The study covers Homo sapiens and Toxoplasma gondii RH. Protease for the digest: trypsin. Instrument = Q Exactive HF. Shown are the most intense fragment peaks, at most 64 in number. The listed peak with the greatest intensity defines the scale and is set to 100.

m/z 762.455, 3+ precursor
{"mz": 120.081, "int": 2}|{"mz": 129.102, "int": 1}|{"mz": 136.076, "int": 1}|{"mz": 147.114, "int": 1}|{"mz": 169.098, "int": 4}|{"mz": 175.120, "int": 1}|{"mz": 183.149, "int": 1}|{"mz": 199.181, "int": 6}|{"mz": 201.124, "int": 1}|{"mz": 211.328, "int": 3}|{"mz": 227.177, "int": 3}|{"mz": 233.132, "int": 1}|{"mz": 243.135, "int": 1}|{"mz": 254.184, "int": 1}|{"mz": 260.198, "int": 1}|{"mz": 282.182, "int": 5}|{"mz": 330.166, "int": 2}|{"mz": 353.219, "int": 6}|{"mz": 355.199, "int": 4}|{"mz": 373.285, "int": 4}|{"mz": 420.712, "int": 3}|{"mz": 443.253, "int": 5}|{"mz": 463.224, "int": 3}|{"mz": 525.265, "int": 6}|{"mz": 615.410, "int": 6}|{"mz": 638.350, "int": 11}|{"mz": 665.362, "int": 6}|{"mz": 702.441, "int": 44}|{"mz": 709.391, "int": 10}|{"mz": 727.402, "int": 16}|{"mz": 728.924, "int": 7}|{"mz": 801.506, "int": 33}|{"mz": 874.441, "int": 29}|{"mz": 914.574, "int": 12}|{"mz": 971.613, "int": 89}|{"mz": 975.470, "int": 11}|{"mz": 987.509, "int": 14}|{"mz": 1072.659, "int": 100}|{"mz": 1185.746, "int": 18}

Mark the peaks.
  129.102 y1-H2O
  147.114 y1
  169.098 internal PA
  199.181 a2
  201.124 internal SL
  227.177 b2
  243.135 internal LE
  260.198 y2
  282.182 internal IPA
  330.166 internal SLE
  353.219 internal PAIA
  373.285 y3
  443.253 internal SLEL
  615.410 y5
  702.441 y6
  801.506 y7
  971.613 y9
  1072.659 y10
  1185.746 y11

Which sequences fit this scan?
IIPAIATTTAM[Oxidation]ITGLVSLELLK - 99%

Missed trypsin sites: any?
No site was missed.

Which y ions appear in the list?
y1, y2, y3, y5, y6, y7, y9, y10 and y11.